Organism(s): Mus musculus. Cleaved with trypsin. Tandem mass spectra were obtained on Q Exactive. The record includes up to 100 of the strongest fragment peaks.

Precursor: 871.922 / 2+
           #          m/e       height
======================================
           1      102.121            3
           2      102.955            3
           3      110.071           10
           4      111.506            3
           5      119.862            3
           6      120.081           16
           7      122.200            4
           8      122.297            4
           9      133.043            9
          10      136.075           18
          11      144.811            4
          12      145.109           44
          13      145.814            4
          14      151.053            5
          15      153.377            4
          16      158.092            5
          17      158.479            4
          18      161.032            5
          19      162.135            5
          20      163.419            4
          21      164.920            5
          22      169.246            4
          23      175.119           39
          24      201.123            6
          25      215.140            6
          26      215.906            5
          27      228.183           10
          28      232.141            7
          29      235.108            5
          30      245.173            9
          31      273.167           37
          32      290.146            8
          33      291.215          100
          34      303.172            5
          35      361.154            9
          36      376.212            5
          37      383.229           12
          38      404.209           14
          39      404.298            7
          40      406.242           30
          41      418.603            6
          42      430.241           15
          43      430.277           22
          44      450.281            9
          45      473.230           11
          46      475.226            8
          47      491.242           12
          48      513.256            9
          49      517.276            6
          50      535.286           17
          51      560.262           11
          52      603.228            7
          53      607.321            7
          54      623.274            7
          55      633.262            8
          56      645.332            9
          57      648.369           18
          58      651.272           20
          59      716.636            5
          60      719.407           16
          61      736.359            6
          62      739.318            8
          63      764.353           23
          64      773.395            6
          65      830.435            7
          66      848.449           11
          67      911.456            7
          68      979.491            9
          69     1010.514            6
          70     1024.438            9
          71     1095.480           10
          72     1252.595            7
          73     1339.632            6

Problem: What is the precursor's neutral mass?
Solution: 1741.829 Da; that is (m/z − 1.00728) times 2.

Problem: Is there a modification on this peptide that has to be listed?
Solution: Yes. Modification list: an iTRAQ 4-plex tag on the N-terminus, carbamidomethylation on C4 and an iTRAQ 4-plex tag on K12.

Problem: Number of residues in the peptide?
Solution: 12 residues long.

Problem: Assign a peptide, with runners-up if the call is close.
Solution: [iTRAQ4plex]-QMSC[Carbamidomethyl]LMEALEDK[iTRAQ4plex]
Match probability: 0.99

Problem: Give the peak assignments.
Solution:
* 291.215 = y1 +K[iTRAQ4plex]
* 406.242 = y2 +D
* 535.286 = y3 +E
* 648.369 = y4 +L
* 719.407 = y5 +A
* 848.449 = y6 +E
* 979.491 = y7 +M
* 1252.595 = y9 +C[Carbamidomethyl]L
* 1339.632 = y10 +S
* 273.167 = b1 +[iTRAQ4plex]-Q
* 404.209 = b2 +M
* 491.242 = b3 +S
* 651.272 = b4 +C[Carbamidomethyl]
* 764.353 = b5 +L
* 1024.438 = b7 +ME
* 1095.480 = b8 +A
* 517.276 = y3-H2O
* 830.435 = y6-H2O
* 473.230 = b3-H2O
* 633.262 = b4-H2O
* 245.173 = a1
* 376.212 = a2
* 623.274 = a4
* 736.359 = a5
* 361.154 = internal-SC[Carbamidomethyl]L
* 133.043 = imm C(cam)
* 145.109 = intact tag

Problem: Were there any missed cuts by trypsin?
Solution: No site was missed.

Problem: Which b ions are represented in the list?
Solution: b1, b2, b3, b4, b5, b7 and b8.